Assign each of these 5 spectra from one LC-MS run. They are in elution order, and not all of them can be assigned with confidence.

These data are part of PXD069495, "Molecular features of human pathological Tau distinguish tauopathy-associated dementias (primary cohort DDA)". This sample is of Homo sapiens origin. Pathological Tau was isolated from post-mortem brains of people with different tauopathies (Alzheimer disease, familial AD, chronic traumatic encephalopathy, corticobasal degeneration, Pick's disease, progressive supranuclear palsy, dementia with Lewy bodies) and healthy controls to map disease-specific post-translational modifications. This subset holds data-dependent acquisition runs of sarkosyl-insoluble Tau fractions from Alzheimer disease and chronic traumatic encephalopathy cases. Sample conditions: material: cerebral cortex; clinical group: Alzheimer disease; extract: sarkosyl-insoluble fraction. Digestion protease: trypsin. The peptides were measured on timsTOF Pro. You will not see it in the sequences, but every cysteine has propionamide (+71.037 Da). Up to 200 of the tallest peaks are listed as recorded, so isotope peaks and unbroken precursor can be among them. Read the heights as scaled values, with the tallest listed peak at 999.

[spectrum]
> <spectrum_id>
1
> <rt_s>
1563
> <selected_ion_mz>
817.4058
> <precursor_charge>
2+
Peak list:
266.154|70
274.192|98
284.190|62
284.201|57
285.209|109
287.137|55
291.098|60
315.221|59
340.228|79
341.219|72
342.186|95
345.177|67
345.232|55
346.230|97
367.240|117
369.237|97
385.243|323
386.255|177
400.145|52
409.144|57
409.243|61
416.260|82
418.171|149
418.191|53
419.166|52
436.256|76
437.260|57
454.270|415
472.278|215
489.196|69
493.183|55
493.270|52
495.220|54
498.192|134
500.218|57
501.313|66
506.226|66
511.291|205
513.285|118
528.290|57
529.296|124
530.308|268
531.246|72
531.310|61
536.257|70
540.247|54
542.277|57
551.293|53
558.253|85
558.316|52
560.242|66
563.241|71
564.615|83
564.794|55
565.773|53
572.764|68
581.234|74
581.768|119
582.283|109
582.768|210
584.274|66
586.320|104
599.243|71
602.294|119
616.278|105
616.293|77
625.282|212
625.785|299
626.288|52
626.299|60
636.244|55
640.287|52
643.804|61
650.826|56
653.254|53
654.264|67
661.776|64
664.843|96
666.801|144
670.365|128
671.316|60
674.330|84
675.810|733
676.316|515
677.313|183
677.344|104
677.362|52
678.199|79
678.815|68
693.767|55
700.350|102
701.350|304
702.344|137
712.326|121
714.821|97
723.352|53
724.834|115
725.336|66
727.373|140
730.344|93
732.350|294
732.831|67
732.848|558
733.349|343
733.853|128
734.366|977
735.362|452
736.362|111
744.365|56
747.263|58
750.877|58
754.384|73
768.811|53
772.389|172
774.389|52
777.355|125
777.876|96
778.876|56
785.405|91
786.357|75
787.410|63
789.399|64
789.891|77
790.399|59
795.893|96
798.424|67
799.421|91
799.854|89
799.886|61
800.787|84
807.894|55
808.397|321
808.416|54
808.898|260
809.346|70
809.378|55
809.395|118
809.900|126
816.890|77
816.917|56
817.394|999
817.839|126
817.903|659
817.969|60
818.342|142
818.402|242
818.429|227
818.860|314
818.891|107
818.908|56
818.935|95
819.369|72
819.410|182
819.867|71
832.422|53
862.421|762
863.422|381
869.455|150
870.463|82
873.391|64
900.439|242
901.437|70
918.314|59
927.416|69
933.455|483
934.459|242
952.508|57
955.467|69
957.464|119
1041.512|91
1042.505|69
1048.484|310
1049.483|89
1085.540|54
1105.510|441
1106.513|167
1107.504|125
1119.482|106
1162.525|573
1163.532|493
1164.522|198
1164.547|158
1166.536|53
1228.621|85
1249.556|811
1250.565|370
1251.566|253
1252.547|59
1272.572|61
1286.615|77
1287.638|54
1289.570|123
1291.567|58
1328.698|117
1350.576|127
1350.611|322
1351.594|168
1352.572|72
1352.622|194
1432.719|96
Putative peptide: AVLTSGGDAQGM[+15.9949]NAAVR (99%)
Fragment ions: 274.192 -> y2 | 284.201 -> b3 | 367.240 -> b4-H2O | 385.243 -> b4 | 416.260 -> y4 | 454.270 -> b5-H2O | 472.278 -> b5 | 511.291 -> b6-H2O | 513.285 -> y5-NH3 | 529.296 -> b6 | 530.308 -> y5 | 531.310 -> y5 isotope | 572.764 -> y12-H2O++ | 581.768 -> y12++ | 586.320 -> b7 | 616.278 -> y13-H2O++ | 625.282 -> y13++ | 625.785 -> y13++ isotope | 626.288 -> y13++ 2nd isotope | 666.801 -> y14-H2O++ | 670.365 -> y7-CH4SO | 675.810 -> y14++ | 676.316 -> y14++ isotope | 677.344 -> y6 | 700.350 -> y15-CH4SO++ | 701.350 -> b8 | 723.352 -> y15-H2O++ | 732.350 -> y15++ | 734.366 -> y7 | 754.384 -> b9-H2O | 772.389 -> b9 | 785.405 -> p-CH4SO++ | 798.424 -> y8-CH4SO | 808.397 -> p-H2O++ | 808.898 -> p-H2O++ isotope | 809.395 -> p-H2O++ 2nd isotope | 809.900 -> p-H2O++ 3rd isotope | 862.421 -> y8 | 863.422 -> y8 isotope | 869.455 -> y9-CH4SO | 870.463 -> y9-CH4SO isotope | 900.439 -> b10 | 901.437 -> b10 isotope | 933.455 -> y9 | 934.459 -> y9 isotope | 957.464 -> b11 | 1041.512 -> y11-CH4SO | 1048.484 -> y10 | 1049.483 -> y10 isotope | 1105.510 -> y11 | 1106.513 -> y11 isotope | 1162.525 -> y12 | 1163.532 -> y12 isotope | 1249.556 -> y13 | 1250.565 -> y13 isotope | 1251.566 -> y13 2nd isotope | 1272.572 -> b14-NH3 | 1286.615 -> y14-CH4SO | 1289.570 -> b14 | 1350.611 -> y14

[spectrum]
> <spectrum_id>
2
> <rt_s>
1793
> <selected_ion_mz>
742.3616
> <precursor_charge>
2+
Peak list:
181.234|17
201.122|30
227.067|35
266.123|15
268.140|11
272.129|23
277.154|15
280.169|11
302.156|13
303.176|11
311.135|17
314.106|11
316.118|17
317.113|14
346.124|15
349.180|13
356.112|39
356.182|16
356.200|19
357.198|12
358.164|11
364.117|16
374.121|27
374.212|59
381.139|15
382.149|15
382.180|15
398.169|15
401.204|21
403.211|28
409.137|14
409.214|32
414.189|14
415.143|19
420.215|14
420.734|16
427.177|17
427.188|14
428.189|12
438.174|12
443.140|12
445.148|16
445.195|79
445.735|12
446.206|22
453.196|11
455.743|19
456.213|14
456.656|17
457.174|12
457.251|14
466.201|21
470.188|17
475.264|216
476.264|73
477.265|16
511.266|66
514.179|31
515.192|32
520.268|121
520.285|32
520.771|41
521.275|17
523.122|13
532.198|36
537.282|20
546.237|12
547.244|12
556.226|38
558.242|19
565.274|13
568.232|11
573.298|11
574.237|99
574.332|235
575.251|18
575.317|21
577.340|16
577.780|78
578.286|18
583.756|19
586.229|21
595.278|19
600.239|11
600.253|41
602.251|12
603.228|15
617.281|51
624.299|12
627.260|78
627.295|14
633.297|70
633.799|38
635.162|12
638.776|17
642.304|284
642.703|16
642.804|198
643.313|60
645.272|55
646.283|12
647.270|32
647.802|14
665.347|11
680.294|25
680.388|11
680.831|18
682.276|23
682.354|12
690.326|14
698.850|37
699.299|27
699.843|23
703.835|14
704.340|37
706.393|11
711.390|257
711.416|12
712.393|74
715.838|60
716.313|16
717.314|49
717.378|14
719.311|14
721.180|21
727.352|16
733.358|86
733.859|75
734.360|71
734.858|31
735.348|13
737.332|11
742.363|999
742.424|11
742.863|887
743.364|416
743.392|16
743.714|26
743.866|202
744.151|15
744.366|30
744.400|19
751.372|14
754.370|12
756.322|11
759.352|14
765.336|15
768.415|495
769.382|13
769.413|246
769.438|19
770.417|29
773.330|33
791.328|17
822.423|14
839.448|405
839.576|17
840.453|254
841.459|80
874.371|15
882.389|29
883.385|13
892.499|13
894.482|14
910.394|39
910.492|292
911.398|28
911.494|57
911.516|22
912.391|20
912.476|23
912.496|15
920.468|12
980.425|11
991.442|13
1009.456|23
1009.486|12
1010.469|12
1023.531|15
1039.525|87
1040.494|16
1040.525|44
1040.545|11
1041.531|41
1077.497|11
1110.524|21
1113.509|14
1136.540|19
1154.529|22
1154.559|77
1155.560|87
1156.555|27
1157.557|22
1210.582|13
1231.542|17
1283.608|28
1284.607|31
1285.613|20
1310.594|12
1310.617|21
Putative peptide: SLEDEAAGHVTQAR (99%)
Fragment ions: 201.122 -> b2 | 266.123 -> int. AGH | 356.112 -> int. EDE-H2O | 358.164 -> int. LED | 374.121 -> int. EDE | 374.212 -> y3 | 427.177 -> b4-H2O | 445.195 -> b4 | 455.743 -> y9++ | 457.251 -> y4-H2O | 475.264 -> y4 | 476.264 -> y4 isotope | 477.265 -> y4 2nd isotope | 511.266 -> y10-H2O++ | 520.268 -> y10++ | 520.771 -> y10++ isotope | 521.275 -> y10++ 2nd isotope | 556.226 -> b5-H2O | 574.237 -> b5 | 574.332 -> y5 | 577.780 -> y11++ | 578.286 -> y11++ isotope | 617.281 -> a6 | 627.260 -> b6-H2O | 633.297 -> y12-H2O++ | 633.799 -> y12-H2O++ isotope | 642.304 -> y12++ | 642.804 -> y12++ isotope | 645.272 -> b6 | 690.326 -> y13-NH3++ | 698.850 -> y13++ | 711.390 -> y6 | 712.393 -> y6 isotope | 716.313 -> b7 | 733.358 -> p-H2O++ | 733.859 -> p-H2O++ isotope | 734.360 -> p-H2O++ 2nd isotope | 734.858 -> p-H2O++ 3rd isotope | 742.363 -> p++ | 742.863 -> p++ isotope | 743.364 -> p++ 2nd isotope | 743.866 -> p++ 3rd isotope | 751.372 -> y7-NH3 | 768.415 -> y7 | 769.413 -> y7 isotope | 770.417 -> y7 2nd isotope | 773.330 -> b8 | 822.423 -> y8-NH3 | 839.448 -> y8 | 840.453 -> y8 isotope | 841.459 -> y8 2nd isotope | 910.394 -> b9 | 910.492 -> y9 | 911.398 -> b9 isotope | 911.494 -> y9 isotope | 991.442 -> b10-H2O | 1009.456 -> b10 | 1039.525 -> y10 | 1040.525 -> y10 isotope | 1041.531 -> y10 2nd isotope | 1110.524 -> b11 | 1136.540 -> y11-H2O | 1154.559 -> y11 | 1155.560 -> y11 isotope | 1156.555 -> y11 2nd isotope | 1157.557 -> y11 3rd isotope | 1283.608 -> y12 | 1284.607 -> y12 isotope | 1285.613 -> y12 2nd isotope

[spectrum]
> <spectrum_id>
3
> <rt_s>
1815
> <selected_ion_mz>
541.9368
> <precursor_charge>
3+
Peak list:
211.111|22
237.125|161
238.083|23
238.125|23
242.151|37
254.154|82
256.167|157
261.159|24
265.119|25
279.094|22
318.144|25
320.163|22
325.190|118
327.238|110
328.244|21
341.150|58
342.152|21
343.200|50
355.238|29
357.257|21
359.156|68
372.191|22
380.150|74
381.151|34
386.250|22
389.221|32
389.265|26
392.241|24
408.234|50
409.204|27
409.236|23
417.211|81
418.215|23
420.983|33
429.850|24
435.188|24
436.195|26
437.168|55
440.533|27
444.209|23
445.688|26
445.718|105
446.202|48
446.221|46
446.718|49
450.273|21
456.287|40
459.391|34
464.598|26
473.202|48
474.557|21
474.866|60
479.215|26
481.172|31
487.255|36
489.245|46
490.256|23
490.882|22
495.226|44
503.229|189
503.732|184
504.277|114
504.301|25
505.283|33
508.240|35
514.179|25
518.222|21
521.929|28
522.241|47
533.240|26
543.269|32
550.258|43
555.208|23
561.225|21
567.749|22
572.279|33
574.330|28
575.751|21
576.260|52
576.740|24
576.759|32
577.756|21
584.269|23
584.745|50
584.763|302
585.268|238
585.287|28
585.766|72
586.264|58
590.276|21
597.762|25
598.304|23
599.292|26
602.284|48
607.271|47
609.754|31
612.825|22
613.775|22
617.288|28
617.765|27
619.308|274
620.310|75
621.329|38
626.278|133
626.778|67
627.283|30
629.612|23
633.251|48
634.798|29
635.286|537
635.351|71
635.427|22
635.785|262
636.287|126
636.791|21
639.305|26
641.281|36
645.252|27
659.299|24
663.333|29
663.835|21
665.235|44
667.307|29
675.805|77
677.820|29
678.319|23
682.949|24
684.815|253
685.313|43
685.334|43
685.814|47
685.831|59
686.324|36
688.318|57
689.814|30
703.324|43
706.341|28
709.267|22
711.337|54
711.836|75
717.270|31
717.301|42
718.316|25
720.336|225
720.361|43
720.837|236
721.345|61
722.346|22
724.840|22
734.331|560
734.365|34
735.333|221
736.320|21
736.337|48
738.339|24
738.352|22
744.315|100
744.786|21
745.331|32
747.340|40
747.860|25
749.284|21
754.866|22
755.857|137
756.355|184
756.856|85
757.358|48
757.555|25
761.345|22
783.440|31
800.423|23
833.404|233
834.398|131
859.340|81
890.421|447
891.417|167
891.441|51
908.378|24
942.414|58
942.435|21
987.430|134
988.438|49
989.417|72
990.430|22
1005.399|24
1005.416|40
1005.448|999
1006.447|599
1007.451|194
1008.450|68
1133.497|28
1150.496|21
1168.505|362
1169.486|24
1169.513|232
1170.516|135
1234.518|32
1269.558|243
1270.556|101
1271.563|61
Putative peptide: unidentified

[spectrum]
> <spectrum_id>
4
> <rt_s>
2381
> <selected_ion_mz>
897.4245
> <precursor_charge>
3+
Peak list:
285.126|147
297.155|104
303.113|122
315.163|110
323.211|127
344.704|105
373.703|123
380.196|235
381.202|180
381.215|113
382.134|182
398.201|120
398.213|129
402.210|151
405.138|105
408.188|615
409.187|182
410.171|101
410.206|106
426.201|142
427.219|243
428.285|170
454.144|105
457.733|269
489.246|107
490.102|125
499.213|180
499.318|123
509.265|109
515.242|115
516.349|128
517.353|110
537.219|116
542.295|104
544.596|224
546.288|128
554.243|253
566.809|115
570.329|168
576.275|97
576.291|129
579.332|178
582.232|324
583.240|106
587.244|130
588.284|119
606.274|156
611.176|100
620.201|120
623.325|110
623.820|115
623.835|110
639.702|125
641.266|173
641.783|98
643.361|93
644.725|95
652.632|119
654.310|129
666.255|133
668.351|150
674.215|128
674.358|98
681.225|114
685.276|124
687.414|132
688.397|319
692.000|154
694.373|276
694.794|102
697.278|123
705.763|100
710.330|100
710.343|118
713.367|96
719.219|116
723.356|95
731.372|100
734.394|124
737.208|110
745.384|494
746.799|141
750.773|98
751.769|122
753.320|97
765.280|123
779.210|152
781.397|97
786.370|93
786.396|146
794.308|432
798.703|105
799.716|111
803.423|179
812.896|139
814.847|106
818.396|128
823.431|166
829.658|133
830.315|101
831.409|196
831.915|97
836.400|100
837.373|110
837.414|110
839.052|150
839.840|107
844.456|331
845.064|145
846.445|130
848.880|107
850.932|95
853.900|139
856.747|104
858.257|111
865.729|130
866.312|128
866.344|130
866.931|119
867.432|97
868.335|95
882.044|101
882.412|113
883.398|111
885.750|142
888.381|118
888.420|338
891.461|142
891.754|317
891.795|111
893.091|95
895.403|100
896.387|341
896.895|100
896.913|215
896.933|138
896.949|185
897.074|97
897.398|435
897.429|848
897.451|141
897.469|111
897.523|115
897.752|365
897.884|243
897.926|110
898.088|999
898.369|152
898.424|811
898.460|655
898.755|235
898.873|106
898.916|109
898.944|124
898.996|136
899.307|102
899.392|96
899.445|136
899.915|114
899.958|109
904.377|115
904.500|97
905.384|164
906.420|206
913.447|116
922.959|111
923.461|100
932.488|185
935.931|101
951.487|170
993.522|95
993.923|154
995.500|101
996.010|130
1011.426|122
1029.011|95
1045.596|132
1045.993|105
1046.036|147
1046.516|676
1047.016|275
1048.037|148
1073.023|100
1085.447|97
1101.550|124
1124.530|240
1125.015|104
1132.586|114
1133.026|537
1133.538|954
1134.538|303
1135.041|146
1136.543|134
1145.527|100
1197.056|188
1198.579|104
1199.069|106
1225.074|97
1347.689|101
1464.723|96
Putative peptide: EPAQCTEQATVDTNSLQN[+0.9840]GDKLQK (65%)
Fragment ions: 297.155 -> int. PAQ | 315.163 -> int. NSL | 344.704 -> y6++ | 398.201 -> a4 | 402.210 -> y7++ | 405.138 -> int. CTE | 408.188 -> b4-H2O | 409.187 -> b4-H2O isotope | 426.201 -> b4 | 457.733 -> y8-NH3++ | 499.318 -> y4-NH3 | 516.349 -> y4 | 582.232 -> b5-H2O | 583.240 -> b5-H2O isotope | 623.325 -> y11++ | 688.397 -> y6 | 786.396 -> y7-NH3 | 803.423 -> y7 | 830.315 -> b7 | 831.409 -> y15++ | 831.915 -> y15++ isotope | 866.931 -> y16++ | 867.432 -> y16++ isotope | 891.754 -> p-NH3+++ | 995.500 -> y18++ | 1011.426 -> b9-H2O | 1045.993 -> y19++ | 1124.530 -> y20-NH3++ | 1133.026 -> y20++ | 1197.056 -> y21++

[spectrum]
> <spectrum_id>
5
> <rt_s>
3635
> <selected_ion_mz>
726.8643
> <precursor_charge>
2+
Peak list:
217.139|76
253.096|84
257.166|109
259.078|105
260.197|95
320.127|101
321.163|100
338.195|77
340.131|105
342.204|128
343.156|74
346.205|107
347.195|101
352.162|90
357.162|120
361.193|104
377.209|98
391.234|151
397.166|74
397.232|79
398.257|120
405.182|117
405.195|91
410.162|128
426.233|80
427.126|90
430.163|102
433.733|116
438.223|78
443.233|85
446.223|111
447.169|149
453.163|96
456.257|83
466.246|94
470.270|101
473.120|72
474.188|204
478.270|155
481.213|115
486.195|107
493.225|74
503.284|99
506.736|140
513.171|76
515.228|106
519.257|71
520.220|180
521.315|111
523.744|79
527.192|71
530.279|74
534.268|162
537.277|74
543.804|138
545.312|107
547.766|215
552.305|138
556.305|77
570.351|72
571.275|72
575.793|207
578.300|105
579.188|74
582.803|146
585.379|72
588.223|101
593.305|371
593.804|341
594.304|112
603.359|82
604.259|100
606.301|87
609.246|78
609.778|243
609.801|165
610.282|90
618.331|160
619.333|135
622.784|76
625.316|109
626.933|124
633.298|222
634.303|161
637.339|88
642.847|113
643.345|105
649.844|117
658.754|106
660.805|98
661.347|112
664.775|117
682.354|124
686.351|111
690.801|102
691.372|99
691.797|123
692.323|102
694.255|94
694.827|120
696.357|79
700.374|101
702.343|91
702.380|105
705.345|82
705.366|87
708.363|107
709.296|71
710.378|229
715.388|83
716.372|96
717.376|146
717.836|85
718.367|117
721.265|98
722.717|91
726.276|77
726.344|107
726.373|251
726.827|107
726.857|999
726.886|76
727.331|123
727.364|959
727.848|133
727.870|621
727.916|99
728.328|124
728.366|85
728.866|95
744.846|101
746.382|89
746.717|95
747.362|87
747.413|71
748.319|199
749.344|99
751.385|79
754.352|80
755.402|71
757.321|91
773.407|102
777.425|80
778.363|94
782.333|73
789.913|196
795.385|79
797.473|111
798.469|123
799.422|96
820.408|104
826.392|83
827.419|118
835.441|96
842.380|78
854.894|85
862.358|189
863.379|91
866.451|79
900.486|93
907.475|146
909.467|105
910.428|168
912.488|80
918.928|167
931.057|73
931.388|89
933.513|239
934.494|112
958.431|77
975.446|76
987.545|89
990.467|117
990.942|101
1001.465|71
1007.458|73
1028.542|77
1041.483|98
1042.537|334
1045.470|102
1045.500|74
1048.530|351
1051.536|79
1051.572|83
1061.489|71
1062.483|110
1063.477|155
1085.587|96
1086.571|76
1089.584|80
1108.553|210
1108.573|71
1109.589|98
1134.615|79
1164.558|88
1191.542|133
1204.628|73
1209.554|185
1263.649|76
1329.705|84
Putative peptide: N[-17.0265]GIHDLDNISFPK (75%)
Fragment ions: 391.234 -> y3 | 405.182 -> b4 | 478.270 -> y4 | 520.220 -> b5 | 593.305 -> y10++ | 593.804 -> y10++ isotope | 594.304 -> y10++ 2nd isotope | 633.298 -> b6 | 634.303 -> b6 isotope | 649.844 -> y11++ | 726.857 -> p++ | 727.364 -> p++ isotope | 727.870 -> p++ 2nd isotope | 728.366 -> p++ 3rd isotope | 748.319 -> b7 | 820.408 -> y7 | 862.358 -> b8 | 933.513 -> y8 | 958.431 -> b9-NH3 | 975.446 -> b9 | 1045.470 -> b10-NH3 | 1048.530 -> y9 | 1062.483 -> b10 | 1191.542 -> b11-H2O | 1209.554 -> b11